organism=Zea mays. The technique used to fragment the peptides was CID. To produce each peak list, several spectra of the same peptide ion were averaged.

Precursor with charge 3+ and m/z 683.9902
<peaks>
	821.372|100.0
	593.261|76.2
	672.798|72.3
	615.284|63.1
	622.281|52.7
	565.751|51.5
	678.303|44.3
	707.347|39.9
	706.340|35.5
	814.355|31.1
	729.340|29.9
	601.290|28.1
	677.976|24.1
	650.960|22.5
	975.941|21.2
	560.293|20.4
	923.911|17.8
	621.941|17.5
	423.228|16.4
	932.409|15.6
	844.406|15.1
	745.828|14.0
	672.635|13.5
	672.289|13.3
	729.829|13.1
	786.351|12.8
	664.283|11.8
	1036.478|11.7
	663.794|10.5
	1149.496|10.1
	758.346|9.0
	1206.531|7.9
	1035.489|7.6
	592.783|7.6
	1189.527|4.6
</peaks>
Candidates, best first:
* VSVHHFHGNN[Deamidated]VDLGTAC[Carbamidomethyl]GK | uncertain
* VSVHHFHGN[Deamidated]NVDLGTAC[Carbamidomethyl]GK | uncertain
These differ only in where the modification sits.
Peak annotations (best match): 423.228 b4; 560.293 b5; 565.751 b10 2+; 593.261 y6; 615.284 b11 2+; 621.941 y17 3+; 650.960 y18 3+; 663.794 b12-H2O 2+; 664.283 b12-NH3 2+; 672.289 y13 2+; 672.798 b12 2+; 677.976 precursor-H2O 3+; 678.303 precursor-NH3 3+; 706.340 y7; 707.347 b6; 729.340 b13 2+; 745.828 y14 2+; 814.355 y15 2+; 821.372 y8; 844.406 b7; 923.911 b17 2+; 932.409 y17 2+; 975.941 y18 2+; 1035.489 y10; 1149.496 y11; 1189.527 y12-NH3; 1206.531 y12